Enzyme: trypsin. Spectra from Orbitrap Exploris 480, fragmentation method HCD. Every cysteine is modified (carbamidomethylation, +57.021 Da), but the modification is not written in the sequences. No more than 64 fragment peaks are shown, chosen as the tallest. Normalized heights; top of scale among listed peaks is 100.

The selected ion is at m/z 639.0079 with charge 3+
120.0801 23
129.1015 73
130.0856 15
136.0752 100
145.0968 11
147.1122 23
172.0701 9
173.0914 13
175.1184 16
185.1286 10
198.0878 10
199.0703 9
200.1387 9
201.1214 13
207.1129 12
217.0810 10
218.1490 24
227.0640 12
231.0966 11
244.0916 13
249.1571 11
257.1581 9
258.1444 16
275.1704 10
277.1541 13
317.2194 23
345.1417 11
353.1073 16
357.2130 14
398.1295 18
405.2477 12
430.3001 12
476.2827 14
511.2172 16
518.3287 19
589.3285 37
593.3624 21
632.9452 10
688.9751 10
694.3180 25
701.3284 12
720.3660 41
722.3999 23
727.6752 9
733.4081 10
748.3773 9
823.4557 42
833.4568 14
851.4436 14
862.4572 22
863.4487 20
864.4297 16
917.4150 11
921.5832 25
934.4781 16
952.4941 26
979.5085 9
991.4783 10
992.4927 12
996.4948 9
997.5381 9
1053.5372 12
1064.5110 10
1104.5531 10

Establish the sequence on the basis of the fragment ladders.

Given a precursor m/z of 639.0079 and a charge of 3+, the neutral mass equals 1914.002 Da.

We read the y series from the C-terminus, starting from water plus a proton (19.018):
y1 147.1122: +128.0944 = K
y2 218.1490: +71.0368 = A
y3 317.2194: +99.0704 = V
y4 430.3001: +113.0807 = L/I
y5 593.3624: +163.0623 = Y
y6 722.3999: +129.0375 = E
y7 823.4557: +101.0558 = T
y8 952.4941: +129.0384 = E
y9 1053.5372: +101.0431 = T
MH+ exceeds the last y ion by 861.47, corresponding to a stretch of undetermined residues

b series (read from the N-terminus; start 1.007, a proton):
b? 405.2477: +404.2404 = a stretch of undetermined residues
b? 518.3287: +113.0810 = L/I
b? 862.4572: +344.1285 = a stretch of undetermined residues

Result: <404.2404>L<344.1285>TETEYLVAK, incomplete where a mass is shown. I and L are not distinguished.

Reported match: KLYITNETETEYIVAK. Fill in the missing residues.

404.2404 = KLY (calculated 404.242)
344.1285 = TNE (calculated 344.133)
Total: 1913.999 Da calculated, 1914.002 Da from the precursor.

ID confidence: firm, 99%
Labelled peaks:
129.1015  y1-H2O
130.0856  y1-NH3
136.0752  imm(Y)
147.1122  y1
200.1387  y2-H2O
201.1214  y2-NH3
218.1490  y2
317.2194  y3
345.1417  internal-TNE
405.2477  b3
430.3001  y4
518.3287  b4
593.3624  y5
722.3999  y6
823.4557  y7
862.4572  b7
934.4781  y8-H2O
952.4941  y8
1053.5372  y9